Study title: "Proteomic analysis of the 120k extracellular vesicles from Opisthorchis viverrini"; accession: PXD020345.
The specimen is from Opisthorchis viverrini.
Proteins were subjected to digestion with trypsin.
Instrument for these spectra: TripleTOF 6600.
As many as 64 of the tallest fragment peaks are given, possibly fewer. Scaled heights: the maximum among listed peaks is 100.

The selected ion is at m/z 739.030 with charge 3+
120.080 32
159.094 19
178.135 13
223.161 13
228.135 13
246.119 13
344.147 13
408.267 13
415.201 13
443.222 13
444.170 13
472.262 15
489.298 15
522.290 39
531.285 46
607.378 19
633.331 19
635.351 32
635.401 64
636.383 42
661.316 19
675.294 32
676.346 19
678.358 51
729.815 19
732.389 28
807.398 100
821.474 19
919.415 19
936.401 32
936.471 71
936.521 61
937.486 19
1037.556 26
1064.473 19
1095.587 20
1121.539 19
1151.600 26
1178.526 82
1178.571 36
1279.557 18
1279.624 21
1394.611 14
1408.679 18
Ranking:
* HITLGLWDTGGQEEFDQIR [99%]
Mods: none
Intensity explained: 61%
Backbone bonds with an ion: 11 of 18
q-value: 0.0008
Order not shown by the fragments: H1-G5, D16-R19
Peak assignments: 531.29 y4 | 678.36 y5 | 807.40 y6 | 1064.47 y8 | 1121.54 y9 | 1178.53 y10 | 1394.61 y12 | 522.29 b5 | 635.40 b6 | 821.47 b7 | 936.47 b8 | 1037.56 b9 | 1151.60 b11 | 1279.62 b12 | 1408.68 b13 | 661.32 y5-NH3 | 919.42 y7-NH3 | 223.16 a2 | 415.20 LWD internal | 444.17 GQEE internal | 120.08 Imm-F | 159.09 Imm-W | 937.49 b8 iso1